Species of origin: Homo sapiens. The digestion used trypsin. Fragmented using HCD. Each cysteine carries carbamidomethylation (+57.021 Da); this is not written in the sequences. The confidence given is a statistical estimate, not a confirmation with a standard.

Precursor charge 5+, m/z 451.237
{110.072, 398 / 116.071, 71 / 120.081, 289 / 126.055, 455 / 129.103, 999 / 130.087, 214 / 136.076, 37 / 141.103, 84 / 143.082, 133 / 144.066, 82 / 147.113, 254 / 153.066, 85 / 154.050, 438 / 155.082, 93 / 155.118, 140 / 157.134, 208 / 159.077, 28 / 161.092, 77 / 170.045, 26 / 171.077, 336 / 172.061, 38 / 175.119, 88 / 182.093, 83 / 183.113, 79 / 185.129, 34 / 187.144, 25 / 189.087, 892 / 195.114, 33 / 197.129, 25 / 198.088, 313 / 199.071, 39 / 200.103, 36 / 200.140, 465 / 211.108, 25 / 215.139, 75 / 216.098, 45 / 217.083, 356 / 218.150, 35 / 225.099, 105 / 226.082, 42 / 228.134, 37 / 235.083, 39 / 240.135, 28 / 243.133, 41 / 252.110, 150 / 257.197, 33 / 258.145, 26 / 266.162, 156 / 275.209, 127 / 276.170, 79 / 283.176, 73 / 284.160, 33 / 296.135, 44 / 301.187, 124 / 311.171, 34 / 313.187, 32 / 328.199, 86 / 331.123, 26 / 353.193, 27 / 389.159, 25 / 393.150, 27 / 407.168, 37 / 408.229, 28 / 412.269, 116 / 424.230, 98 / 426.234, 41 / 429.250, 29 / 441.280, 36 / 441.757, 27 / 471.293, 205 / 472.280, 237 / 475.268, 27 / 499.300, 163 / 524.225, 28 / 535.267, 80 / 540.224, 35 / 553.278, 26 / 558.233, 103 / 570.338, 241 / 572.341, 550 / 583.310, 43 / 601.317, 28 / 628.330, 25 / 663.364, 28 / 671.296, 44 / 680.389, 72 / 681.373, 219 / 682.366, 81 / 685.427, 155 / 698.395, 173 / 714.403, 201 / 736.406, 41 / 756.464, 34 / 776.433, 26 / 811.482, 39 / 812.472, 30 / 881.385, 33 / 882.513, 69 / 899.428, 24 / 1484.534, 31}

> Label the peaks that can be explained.
147.113 y1+ +K; 275.209 y2+ +K; 412.269 y3+ +H; 499.300 y4+ +S; 570.338 y5+ +A; 698.395 y6+ +Q; 811.482 y7+ +I; 882.513 y8+ +A; 441.757 y8++; 429.250 y11+++ +FKQ; 217.083 b2+ +SE; 331.123 b3+ +N; 129.103 y1-H2O+; 130.087 y1-NH3+; 257.197 y2-H2O+; 680.389 y6-H2O+; 681.373 y6-NH3+; 199.071 b2-H2O+; 189.087 a2+; 296.135 ASH internal; 313.187 QAI internal; 328.199 KQA internal; 353.193 SHK internal; 424.230 ASHK internal; 441.280 KQAI internal; 475.268 AFKQ internal; 110.072 imm. H; 120.081 imm. F

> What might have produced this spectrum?
1) SENINHNSAFKQAIQASHKK (very high)

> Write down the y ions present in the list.
y1, y2, y3, y4, y5, y6, y7, y8 and y11.